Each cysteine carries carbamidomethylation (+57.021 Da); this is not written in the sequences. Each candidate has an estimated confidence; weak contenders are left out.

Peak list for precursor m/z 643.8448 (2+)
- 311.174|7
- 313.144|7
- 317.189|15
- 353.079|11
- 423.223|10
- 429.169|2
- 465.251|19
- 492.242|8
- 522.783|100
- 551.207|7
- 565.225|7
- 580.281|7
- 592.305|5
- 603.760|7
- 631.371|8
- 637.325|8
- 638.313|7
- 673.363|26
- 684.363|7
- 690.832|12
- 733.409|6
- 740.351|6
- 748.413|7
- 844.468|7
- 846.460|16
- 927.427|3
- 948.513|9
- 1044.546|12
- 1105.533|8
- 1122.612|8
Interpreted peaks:
- 631.371: y5
- 846.460: y7 +NT
- 1044.546: y9 +PT
- 522.783: y9^2
- 465.251: y8-H2O^2
- 423.223: b4-H2O
- 638.313: b6-H2O
Peptide candidates: {"EIPTNTIEEIK": "90%"}
Mods: none
Molecular formula: C56H95N13O21
Precursor error: -1.2 ppm
Share of listed intensity explained: 48%
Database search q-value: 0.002
Protein: TonB-dependent Receptor Plug Domain (SAMN05444388_10947, A0A1M5RXU6)
Residues: 220-230
Species: Flavobacterium johnsoniae
Observed mass: 1285.675 Da
Order taken from the database: E1-I2, P3-T4, N5-T6, I7-K11

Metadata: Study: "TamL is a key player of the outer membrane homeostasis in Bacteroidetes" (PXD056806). Source species: Flavobacterium johnsoniae. Sample conditions: medium: CYE medium. Proteins were cut into peptides with trypsin. Spectra from timsTOF Pro.